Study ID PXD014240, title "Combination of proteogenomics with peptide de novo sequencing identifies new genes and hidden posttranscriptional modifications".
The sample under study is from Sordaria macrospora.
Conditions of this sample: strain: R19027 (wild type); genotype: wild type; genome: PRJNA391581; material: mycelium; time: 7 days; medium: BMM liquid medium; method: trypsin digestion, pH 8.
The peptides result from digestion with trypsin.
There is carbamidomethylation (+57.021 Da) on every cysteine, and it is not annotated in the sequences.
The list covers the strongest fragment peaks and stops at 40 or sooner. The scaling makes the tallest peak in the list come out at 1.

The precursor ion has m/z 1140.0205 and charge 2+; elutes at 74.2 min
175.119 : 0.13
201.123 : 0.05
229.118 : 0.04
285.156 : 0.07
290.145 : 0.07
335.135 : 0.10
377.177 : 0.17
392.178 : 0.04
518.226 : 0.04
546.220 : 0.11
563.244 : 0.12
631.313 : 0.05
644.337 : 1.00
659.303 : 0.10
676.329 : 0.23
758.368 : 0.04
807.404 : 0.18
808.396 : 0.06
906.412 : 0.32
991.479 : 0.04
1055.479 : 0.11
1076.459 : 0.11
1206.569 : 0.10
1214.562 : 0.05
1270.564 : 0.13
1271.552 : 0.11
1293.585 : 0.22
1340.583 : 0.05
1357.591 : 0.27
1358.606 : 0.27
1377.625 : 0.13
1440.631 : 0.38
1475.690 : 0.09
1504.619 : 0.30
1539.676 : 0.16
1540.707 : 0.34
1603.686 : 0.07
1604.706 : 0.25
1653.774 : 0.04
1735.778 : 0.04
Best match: DLYGNIVM[+15.9949]SGGTTM[+15.9949]YPGLSDR
Confidence: very high, 99%
Runners-up: none
PTMs: oxidation on M8 and oxidation on M14 | Formula: C96H151N25O35S2 | Monoisotopic mass: 2278.0246 Da | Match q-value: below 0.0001
Peak labels: 175.119 y1; 201.123 a2; 229.118 b2; 285.156 internal-GNI; 290.145 y2; 335.135 internal-YGN; 377.177 y3; 392.178 b3; 546.220 b5-NH3; 563.244 b5; 644.337 y6; 659.303 b6-NH3; 676.329 b6; 758.368 b7-NH3; 807.404 y7; 991.479 y9-CH4SO; 1055.479 y9; 1206.569 y12-CH4SO; 1270.564 y12; 1340.583 y13-NH3; 1357.591 y13; 1358.606 y13 isotope; 1440.631 y14-CH4SO; 1504.619 y14; 1603.686 y15